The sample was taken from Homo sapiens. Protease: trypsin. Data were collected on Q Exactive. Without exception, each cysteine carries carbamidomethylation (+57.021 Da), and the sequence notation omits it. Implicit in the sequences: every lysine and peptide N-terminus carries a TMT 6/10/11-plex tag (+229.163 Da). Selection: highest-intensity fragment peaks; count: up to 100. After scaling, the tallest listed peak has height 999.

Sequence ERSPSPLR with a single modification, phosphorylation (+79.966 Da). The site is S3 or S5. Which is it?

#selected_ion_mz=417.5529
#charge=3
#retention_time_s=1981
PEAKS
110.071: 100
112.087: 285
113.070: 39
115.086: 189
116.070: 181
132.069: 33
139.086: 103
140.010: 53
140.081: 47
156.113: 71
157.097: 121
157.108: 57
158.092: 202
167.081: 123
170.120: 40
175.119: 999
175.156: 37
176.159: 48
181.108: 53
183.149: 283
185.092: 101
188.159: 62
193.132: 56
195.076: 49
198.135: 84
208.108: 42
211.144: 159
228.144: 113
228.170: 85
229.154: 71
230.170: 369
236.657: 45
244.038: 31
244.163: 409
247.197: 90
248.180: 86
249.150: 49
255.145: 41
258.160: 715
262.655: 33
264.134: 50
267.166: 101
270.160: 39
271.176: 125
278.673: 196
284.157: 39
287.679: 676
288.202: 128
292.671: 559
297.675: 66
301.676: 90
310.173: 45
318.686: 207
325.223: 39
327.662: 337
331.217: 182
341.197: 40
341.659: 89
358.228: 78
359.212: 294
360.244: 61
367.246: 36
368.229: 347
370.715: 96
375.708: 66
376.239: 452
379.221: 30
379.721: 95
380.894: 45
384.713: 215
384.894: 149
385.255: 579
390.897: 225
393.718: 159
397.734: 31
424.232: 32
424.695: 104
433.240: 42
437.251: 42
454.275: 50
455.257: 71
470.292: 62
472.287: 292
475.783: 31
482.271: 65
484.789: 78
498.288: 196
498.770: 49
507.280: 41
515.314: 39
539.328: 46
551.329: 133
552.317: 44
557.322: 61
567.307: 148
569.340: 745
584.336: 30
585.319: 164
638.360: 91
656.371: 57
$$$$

Position of the modification: S3. Written out: ERS[+79.9663]PSPLR. b3++ at 341.659, y4 at 472.287 and y5 at 569.340 can be explained by S3 but not by S5.

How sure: secure
Marked peaks: 175.119 (y1); 288.202 (y2); 385.255 (y3); 193.132 (y3++); 472.287 (y4); 569.340 (y5); 359.212 (b1); 515.314 (b2); 258.160 (b2++); 341.659 (b3++); 157.108 (y1-H2O); 158.092 (y1-NH3); 271.176 (y2-NH3); 367.246 (y3-H2O); 368.229 (y3-NH3); 454.275 (y4-H2O); 455.257 (y4-NH3); 551.329 (y5-H2O); 552.317 (y5-NH3); 638.360 (y6-H3PO4); 397.734 (y7-H3PO4++); 498.288 (b2-NH3); 584.336 (b3-H3PO4); 292.671 (b3-H3PO4++); 341.197 (b4-H3PO4++); 384.713 (b5-H3PO4++); 424.695 (b5-H2O++); 433.240 (b6-H3PO4++); 331.217 (a1); 384.894 (p-H3PO4+++); 157.097 (internal PS-CO); 167.081 (internal PS-H2O); 183.149 (internal PL-CO); 185.092 (internal PS); 211.144 (internal PL); 112.087 (R-NH3 immonium); 230.170 (cleaved tag)